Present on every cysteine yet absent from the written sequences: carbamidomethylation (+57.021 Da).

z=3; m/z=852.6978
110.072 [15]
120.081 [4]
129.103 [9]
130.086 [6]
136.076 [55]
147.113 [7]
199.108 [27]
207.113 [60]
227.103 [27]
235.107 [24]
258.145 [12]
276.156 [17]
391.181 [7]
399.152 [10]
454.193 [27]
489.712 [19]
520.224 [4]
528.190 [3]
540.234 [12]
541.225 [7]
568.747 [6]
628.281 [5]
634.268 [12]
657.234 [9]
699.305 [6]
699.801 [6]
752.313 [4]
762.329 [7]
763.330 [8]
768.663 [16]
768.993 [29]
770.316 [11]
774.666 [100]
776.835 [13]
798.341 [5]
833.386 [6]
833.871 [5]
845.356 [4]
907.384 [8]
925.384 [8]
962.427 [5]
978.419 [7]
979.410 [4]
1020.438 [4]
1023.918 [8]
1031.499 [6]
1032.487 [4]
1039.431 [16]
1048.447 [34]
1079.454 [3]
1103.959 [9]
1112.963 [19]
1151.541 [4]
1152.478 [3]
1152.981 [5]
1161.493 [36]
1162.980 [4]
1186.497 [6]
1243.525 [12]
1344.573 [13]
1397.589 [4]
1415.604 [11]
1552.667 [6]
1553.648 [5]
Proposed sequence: YAPEGDEEIHATGFNYQNEDEK
How sure: 0.99
Molecular formula: C110H154N28O43
Precursor mass error: -0.3 ppm
Bond coverage: 19 of 21
Peak annotations: 110.072 (H immonium); 120.081 (F immonium); 129.103 (y1-H2O); 130.086 (y1-NH3); 136.076 (Y immonium); 147.113 (y1); 199.108 (int PE-CO); 207.113 (a2); 227.103 (int PE); 235.107 (b2); 258.145 (y2-H2O); 276.156 (y2); 391.181 (y3); 399.152 (int PEGD); 454.193 (y7-H2O^2); 520.224 (y4); 528.190 (int PEGDE); 634.268 (y5); 657.234 (int PEGDEE); 699.305 (y12-H2O^2); 699.801 (y12-NH3^2); 762.329 (y6); 774.666 (y20^3); 776.835 (y13^2); 798.341 (y21^3); 833.386 (y14^2); 907.384 (y7-H2O); 925.384 (y7); 962.427 (y16^2); 1039.431 (y8); 1048.447 (y18^2); 1103.959 (y19-H2O^2); 1112.963 (y19^2); 1152.478 (y20-H2O^2); 1152.981 (y20-NH3^2); 1161.493 (y20^2); 1186.497 (y9); 1243.525 (y10); 1344.573 (y11); 1397.589 (y12-H2O); 1415.604 (y12); 1552.667 (y13)

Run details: Sample organism: Homo sapiens. Sample conditions: material: colorectal tissue, microdissected cells (FFPE); clinical group: cancer. Fragmentation used: HCD.